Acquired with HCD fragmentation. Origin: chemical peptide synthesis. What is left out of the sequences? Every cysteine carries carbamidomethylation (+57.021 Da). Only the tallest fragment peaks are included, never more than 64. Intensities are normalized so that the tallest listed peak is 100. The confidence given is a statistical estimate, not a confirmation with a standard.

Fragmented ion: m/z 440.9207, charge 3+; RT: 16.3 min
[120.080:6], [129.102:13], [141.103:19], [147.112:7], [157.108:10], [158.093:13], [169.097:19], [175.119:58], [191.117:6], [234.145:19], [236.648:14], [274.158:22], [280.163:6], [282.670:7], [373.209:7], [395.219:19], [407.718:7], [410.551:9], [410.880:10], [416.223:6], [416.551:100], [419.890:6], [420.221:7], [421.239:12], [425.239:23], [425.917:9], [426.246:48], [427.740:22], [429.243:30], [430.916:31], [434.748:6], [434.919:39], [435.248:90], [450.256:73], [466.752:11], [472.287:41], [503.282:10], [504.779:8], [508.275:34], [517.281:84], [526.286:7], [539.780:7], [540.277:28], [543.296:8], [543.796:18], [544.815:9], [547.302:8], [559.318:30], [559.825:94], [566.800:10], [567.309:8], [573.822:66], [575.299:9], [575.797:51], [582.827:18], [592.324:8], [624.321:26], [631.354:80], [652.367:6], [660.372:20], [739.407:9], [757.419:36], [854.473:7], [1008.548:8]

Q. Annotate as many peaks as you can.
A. 435.248 p-NH3(3+) | 517.281 b10(2+) | 450.256 b4-NH3 | 573.822 b11(2+) | 175.119 y1 | 472.287 y4 | 434.919 p-H2O(3+) | 757.419 y7 | 508.275 b10-H2O(2+) | 559.318 y5 | 425.239 b8(2+) | 274.158 b5-NH3(2+) | 427.740 y8(2+) | 660.372 y6 | 234.145 b4(2+) | 582.827 y11(2+) | 236.648 y4(2+) | 158.093 y1-NH3 | 157.108 b2(2+) | 739.407 y7-H2O | 504.779 y10(2+) | 1008.548 y10 | 854.473 y8 | 373.209 b7-NH3(2+) | 282.670 b5(2+) | 280.163 y5(2+)

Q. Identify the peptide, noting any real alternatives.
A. RRPGPPTSPSIR (0.99)

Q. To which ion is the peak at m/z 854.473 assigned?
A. Peak m/z 854.473 -> y8: the last 8 residues (PPTSPSIR), charge 1+.

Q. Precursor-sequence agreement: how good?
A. The expected m/z is 440.9213, making the error -1.5 ppm.